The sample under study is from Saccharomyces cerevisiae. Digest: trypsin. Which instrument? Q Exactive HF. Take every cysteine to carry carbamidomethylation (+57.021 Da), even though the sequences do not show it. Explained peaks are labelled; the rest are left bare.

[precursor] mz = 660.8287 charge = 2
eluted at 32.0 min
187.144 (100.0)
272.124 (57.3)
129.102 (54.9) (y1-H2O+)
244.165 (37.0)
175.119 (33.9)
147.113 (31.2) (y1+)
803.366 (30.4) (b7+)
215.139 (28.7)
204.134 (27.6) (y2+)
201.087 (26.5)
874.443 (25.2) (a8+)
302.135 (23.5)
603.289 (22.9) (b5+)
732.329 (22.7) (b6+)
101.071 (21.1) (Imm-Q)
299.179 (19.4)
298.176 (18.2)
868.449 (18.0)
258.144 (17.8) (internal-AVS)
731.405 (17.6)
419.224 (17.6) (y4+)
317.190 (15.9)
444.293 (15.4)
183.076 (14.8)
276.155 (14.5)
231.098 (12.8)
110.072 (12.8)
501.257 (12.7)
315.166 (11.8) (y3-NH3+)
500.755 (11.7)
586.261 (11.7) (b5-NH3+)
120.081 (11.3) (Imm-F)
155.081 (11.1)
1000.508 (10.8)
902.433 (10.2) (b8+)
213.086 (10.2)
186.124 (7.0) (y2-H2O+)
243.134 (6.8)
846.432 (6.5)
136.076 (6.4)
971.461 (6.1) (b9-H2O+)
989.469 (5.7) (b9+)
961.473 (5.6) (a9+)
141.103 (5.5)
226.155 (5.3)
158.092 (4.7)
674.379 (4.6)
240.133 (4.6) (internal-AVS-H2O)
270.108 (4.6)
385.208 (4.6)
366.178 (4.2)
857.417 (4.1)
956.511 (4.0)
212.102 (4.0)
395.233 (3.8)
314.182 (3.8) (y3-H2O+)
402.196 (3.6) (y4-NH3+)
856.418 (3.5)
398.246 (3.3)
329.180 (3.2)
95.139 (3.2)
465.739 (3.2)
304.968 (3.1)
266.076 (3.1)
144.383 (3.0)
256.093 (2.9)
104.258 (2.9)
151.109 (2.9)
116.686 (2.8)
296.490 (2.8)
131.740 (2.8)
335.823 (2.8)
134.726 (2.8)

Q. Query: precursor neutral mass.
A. With 1.00728 as the proton mass, (m/z − 1.00728) × 2 = 1319.643 Da.

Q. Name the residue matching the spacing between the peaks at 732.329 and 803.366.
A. A residue mass of 71.037, that of alanine (A), matches the observed gap of 71.037.

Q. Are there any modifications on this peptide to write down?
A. No.

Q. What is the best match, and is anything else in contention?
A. RPSFDEAVSQGK
Conf.: 0.99

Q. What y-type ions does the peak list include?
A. y1, y2 and y4.